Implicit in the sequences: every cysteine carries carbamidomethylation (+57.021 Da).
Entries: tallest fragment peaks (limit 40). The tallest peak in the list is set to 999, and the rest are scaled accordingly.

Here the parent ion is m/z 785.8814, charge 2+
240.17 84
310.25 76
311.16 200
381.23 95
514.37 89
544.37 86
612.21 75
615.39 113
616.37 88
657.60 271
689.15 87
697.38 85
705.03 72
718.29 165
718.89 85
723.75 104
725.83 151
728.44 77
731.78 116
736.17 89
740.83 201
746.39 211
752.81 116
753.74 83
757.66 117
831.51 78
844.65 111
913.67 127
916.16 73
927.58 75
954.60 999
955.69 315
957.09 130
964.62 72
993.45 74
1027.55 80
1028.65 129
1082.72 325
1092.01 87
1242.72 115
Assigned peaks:
240.17 b2-H2O
310.25 y2
311.16 b3-H2O
381.23 y3
514.37 b9^2+
544.37 y4
615.39 y5
657.60 y11^2+
697.38 b6-NH3
728.44 y6
954.60 y8
955.69 y8 isotope
1027.55 b9
1082.72 y9
1242.72 y10
First choice: [Formyl]-QTACKPEIAYAYK (0.90)
PTMs: formylation on the N-terminus; Calculated monoisotopic mass: 1569.7497 Da; Matched intensity: 53%; Source protein: Complement C5 (C5, P01031); Taxon: Homo sapiens

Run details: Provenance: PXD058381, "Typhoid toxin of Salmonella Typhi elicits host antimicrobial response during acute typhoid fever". In terms of species, the sample is from Homo sapiens. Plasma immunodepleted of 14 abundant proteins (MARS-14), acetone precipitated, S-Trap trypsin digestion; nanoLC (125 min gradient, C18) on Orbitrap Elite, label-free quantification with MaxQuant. Conditions of this sample: material: blood plasma, immunodepleted of 14 abundant proteins. The proteins underwent trypsin digestion. Tandem mass spectra were obtained on LTQ Orbitrap Elite by means of CID fragmentation. Fragment tolerance: 0.5 m/z.